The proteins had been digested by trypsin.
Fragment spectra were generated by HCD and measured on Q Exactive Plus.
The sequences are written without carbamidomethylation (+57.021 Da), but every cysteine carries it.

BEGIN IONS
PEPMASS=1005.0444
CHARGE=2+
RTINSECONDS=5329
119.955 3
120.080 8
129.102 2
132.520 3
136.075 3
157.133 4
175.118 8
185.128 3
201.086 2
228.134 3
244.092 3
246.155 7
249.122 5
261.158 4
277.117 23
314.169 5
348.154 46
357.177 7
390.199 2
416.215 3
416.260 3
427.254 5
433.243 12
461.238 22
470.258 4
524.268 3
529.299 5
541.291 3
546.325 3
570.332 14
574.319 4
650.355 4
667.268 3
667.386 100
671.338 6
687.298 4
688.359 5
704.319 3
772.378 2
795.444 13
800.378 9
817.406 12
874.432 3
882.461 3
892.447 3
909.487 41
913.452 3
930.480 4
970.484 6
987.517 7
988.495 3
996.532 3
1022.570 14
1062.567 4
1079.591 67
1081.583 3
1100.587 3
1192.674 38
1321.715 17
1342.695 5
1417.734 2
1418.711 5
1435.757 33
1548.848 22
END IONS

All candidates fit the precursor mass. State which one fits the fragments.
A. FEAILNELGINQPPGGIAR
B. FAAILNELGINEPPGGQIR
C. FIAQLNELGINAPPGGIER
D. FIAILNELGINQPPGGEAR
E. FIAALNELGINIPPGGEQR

Final answer: A, FEAILNELGINQPPGGIAR. The b and y ions that match come to 22 for A, 2 for B, 2 for C, 3 for D and 2 for E.

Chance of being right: 99%
Peak annotations: imm(F) (120.08), int AI-28 (157.13), y1 (175.12), int AI (185.13), int EA (201.09), int LN (228.13), int NE (244.09), y2 (246.16), a2 (249.12), b2 (277.12), int EAI (314.17), b3 (348.15), int LNE (357.18), y4 (416.26), int EAIL (427.25), a4 (433.24), b4 (461.24), int ILNE (470.26), a5 (546.33), y6 (570.33), b5 (574.32), y7-17 (650.36), y7 (667.39), b6-17 (671.34), b6 (688.36), y8 (795.44), b7-17 (800.38), b7 (817.41), y9 (909.49), b9-17 (970.48), b9 (987.52), precursor-17^2 (996.53), y10 (1022.57), y11-17 (1062.57), y11 (1079.59), b10 (1100.59), y12 (1192.67), y13 (1321.72), b12 (1342.70), y14 (1435.76), y15 (1548.85)